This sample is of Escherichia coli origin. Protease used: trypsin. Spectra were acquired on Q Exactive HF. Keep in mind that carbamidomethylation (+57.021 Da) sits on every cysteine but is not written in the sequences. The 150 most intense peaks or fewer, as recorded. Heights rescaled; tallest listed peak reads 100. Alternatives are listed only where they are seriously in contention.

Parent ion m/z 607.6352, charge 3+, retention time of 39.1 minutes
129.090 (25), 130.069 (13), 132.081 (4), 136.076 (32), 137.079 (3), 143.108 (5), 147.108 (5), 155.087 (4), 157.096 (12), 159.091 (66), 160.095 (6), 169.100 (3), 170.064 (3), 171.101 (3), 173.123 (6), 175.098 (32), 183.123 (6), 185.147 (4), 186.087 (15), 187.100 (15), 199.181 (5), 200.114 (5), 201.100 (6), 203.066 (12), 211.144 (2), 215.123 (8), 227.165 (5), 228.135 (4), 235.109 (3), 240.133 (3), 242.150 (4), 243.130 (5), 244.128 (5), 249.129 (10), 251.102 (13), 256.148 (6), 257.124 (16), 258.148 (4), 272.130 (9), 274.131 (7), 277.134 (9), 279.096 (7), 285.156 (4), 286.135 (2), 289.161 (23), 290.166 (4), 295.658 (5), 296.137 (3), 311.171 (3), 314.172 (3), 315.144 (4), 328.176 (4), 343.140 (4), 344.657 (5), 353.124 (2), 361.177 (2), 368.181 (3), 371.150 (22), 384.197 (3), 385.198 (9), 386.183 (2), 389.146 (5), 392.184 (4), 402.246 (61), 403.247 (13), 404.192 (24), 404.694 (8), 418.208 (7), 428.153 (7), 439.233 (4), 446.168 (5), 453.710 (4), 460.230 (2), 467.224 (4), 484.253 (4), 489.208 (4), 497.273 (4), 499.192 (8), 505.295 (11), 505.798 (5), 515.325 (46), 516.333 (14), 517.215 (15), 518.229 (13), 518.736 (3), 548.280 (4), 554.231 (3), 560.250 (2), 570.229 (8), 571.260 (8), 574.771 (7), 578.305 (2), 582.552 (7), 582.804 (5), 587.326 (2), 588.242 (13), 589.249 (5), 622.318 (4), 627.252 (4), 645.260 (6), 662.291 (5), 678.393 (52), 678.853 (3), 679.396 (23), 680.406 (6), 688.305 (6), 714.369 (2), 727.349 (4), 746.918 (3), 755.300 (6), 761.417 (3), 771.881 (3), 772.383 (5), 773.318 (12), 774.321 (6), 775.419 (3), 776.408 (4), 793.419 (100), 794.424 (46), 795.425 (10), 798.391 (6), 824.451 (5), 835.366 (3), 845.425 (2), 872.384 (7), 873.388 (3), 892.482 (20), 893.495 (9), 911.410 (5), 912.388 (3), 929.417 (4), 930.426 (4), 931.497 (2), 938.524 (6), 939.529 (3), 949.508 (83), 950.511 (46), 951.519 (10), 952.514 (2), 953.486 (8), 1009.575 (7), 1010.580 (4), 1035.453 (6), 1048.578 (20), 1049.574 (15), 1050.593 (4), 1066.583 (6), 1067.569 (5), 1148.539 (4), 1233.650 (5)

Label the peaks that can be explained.
793.42 y6; 949.51 y8; 159.09 imm(W); 402.25 y3; 678.39 y5; 515.33 y4; 950.51 y8 isotope; 794.42 y6 isotope; 136.08 imm(Y); 679.40 y5 isotope; 289.16 y2; 1048.58 y9; 892.48 y7; 257.12 int(AGQ); 1049.57 y9 isotope; 186.09 int(GQ); 516.33 y4 isotope; 588.24 b6; 403.25 y3 isotope; 251.10 int(DY-CO); 157.10 int(VG); 203.07 b2; 773.32 b8; 795.43 y6 2nd isotope; 951.52 y8 2nd isotope; 272.13 y2-NH3; 499.19 b5-H2O; 570.23 b6-H2O; 279.10 int(DY); 872.38 b9; 428.15 b4-H2O; 680.41 y5 2nd isotope; 755.30 b8-H2O; 774.32 b8 isotope; 645.26 b7; 160.10 imm(W) isotope; 446.17 b4; 911.41 b10-H2O; 389.15 b3; 1233.65 y11; 589.25 b6 isotope; 929.42 b10; 228.14 int(QV); 285.16 int(GQV); 392.18 int(DYL); 315.14 int(WGA); 627.25 b7-H2O; 290.17 y2 isotope; 930.43 b10 isotope; 873.39 b9 isotope; 137.08 imm(Y) isotope; 775.42 y6-H2O; 912.39 b10-NH3; 386.18 int(WGAA); 952.51 y8 3rd isotope; 931.50 y8-H2O; 560.25 a6

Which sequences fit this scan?
1. DSWGAAGQVGVDYLINR	99%

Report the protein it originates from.
Outer membrane protein W (ompW, P0A915), residues 151 to 167.

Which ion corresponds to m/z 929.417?
The peak at m/z 929.417 belongs to b10, i.e. the first 10 residues (DSWGAAGQVG), charge 1+.

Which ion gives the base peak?
m/z 793.419 is labelled y6, which refers to the last 6 residues (DYLINR), charge 1+.